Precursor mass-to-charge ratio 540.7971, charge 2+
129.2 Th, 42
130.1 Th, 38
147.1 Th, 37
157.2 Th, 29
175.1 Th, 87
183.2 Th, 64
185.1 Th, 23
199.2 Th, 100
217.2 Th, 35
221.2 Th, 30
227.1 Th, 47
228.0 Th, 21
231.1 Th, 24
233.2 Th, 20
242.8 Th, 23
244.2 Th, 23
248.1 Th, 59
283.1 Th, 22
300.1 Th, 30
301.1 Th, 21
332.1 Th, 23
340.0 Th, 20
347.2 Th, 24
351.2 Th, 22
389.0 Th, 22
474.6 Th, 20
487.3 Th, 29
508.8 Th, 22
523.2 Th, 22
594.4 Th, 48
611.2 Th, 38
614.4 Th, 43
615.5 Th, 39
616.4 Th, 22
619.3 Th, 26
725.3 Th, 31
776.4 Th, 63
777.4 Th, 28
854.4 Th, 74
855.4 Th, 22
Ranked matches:
  ILEMAAAHPK, probability 0.99
Modifications: none; Chemical formula: C48H81N13O13S; Calculated mass: 1079.5798 Da; Precursor error: -0.1 ppm; Explained intensity: 31%; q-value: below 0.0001; Organism: Mycolicibacterium smegmatis; Order not shown by the fragments: A6-H8
Peak annotations:
147.1,y_1+
199.2,a_2+
227.1,b_2+
244.2,y_2+
487.3,b_4+
523.2,y_5+
594.4,y_6+
725.3,y_7+
854.4,y_8+
855.4,y_8+ isotope

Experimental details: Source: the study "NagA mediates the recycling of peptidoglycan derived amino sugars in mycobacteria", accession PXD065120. In terms of species, the sample is from Mycolicibacterium smegmatis. Conditions of this sample: material: whole cells; medium: Middlebrook 7H9; time: mid-exponential phase (OD600 0.8); genotype: nagA deletion mutant. Protease for the digest: trypsin. Instrument of acquisition: Orbitrap Fusion. Fragments were measured at unit resolution, so match them within 0.5 m/z.